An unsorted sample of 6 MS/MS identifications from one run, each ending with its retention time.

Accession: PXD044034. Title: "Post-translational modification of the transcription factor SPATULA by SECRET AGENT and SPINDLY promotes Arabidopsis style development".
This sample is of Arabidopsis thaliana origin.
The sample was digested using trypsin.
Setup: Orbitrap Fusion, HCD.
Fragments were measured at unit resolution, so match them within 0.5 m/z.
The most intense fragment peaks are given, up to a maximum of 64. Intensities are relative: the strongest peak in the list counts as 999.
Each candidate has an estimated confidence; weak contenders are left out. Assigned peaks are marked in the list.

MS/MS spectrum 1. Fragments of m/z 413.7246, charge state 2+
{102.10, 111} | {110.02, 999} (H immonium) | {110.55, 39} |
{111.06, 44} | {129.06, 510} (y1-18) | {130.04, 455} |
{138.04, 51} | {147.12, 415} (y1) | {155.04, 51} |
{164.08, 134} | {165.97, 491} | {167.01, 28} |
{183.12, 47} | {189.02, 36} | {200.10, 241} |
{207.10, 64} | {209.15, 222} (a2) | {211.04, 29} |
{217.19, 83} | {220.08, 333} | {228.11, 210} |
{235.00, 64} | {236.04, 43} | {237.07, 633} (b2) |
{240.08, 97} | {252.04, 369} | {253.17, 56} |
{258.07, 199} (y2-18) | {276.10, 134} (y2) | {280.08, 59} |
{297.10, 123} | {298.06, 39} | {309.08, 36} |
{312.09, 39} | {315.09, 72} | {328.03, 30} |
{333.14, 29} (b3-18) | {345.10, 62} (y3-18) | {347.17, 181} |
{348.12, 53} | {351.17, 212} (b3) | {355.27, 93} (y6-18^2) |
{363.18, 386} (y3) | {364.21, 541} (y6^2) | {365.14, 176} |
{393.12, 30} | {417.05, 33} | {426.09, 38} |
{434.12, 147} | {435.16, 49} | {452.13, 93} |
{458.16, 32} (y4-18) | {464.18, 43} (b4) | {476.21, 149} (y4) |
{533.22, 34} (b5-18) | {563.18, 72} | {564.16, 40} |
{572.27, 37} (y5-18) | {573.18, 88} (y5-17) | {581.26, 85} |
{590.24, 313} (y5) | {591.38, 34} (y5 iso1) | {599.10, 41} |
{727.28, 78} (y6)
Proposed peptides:
* VHNLSEK: confident
RT: 28.8 min

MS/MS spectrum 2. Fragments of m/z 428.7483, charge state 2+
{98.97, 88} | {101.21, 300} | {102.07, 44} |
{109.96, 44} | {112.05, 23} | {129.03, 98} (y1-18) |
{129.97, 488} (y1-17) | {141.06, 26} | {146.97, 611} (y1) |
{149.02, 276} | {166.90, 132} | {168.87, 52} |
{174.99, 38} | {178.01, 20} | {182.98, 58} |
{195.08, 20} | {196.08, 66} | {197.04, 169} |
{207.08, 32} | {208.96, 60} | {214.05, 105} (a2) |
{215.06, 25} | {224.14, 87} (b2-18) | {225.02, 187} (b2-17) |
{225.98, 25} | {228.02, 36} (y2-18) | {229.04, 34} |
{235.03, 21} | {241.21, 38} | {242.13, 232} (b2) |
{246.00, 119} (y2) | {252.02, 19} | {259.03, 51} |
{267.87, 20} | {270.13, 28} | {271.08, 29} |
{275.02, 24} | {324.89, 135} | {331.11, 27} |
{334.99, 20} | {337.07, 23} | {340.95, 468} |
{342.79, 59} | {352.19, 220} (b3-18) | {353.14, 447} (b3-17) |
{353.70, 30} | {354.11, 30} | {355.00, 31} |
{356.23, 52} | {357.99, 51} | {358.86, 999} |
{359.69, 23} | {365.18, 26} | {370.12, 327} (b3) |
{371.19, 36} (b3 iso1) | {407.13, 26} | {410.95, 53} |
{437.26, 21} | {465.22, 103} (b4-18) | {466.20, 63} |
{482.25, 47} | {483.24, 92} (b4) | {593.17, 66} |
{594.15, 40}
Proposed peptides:
* QLQLQVQ: confident
RT: 52.0 min

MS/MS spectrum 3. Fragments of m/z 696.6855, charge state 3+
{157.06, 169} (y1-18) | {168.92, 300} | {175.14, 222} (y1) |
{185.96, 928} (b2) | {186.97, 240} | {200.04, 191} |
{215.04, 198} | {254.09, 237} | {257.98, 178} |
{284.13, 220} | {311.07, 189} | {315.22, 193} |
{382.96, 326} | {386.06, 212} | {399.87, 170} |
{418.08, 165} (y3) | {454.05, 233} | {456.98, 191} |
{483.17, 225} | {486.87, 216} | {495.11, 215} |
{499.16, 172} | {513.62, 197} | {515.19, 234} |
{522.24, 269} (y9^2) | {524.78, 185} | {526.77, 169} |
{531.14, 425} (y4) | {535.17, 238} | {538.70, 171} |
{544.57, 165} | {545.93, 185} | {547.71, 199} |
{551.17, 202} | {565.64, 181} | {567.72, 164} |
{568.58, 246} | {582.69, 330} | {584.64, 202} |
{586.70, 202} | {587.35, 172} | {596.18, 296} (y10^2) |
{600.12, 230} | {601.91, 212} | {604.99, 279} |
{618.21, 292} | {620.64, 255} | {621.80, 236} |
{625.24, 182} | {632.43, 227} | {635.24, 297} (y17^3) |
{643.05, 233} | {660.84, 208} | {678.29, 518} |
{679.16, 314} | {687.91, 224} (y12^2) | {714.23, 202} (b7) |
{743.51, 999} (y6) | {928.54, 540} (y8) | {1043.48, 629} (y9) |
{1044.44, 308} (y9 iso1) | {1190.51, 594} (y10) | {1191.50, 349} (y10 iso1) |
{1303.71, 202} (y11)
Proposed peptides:
* ANITGEQALFDGQPDLKDR: confident
RT: 55.5 min

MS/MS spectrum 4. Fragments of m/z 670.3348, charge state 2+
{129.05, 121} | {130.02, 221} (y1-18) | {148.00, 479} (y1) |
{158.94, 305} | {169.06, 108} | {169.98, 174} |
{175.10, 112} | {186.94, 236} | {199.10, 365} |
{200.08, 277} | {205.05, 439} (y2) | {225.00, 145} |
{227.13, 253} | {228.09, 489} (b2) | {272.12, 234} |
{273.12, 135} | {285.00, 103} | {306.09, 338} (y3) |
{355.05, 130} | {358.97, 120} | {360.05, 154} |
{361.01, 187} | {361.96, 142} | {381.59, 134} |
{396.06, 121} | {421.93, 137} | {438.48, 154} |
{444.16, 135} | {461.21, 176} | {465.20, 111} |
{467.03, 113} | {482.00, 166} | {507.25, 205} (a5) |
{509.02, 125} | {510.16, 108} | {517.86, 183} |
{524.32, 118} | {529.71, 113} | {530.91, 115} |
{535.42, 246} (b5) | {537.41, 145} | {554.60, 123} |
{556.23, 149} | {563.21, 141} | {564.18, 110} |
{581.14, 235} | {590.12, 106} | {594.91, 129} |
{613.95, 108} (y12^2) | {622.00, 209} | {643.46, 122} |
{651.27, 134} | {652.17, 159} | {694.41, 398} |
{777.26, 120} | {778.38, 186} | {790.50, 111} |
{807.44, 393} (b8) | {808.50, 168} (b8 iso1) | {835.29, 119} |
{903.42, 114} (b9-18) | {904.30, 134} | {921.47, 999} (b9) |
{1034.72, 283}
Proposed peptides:
* LNIGHSNANITGE: confident
RT: 44.7 min

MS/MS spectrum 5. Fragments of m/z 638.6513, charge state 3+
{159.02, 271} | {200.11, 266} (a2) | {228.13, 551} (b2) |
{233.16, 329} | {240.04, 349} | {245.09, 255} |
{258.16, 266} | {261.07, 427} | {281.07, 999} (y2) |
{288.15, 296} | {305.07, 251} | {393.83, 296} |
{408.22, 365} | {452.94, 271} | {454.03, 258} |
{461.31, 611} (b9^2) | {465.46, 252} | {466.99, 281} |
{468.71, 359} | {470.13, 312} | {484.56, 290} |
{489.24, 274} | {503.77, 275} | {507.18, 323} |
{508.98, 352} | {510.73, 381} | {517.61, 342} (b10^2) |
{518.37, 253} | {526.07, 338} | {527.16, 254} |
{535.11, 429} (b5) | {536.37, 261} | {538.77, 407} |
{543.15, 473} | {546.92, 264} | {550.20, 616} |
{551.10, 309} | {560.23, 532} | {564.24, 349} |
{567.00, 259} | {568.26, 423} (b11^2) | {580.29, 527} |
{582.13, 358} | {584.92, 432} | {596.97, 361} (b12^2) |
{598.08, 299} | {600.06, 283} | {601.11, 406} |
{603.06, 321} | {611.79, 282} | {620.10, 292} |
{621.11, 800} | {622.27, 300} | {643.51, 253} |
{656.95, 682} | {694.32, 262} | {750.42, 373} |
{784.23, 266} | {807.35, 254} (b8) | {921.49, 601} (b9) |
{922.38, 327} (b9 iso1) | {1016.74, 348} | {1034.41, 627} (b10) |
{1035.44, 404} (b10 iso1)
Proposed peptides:
* LNIGHSNANITGEQALFD: confident
RT: 63.2 min

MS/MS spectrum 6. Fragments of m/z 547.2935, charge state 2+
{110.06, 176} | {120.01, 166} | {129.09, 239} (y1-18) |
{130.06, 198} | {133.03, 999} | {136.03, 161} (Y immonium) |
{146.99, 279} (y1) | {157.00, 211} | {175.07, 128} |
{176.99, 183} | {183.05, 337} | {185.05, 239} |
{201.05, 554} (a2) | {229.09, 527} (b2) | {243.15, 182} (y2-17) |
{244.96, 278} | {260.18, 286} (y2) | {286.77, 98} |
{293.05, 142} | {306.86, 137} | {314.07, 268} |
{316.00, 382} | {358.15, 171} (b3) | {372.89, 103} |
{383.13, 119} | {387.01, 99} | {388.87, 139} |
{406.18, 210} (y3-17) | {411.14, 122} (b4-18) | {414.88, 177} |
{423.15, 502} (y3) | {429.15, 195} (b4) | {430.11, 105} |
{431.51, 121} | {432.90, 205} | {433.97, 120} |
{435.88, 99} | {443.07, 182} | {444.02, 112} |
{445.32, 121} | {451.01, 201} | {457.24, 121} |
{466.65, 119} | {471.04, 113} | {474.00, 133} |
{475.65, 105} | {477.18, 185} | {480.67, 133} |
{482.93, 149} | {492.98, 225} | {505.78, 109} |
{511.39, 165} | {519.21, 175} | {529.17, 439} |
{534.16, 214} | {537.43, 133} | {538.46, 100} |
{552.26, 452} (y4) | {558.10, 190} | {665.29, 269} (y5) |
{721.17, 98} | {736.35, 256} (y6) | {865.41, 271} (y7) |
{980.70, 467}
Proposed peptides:
* LDEAIEYLK: confident
RT: 56.7 min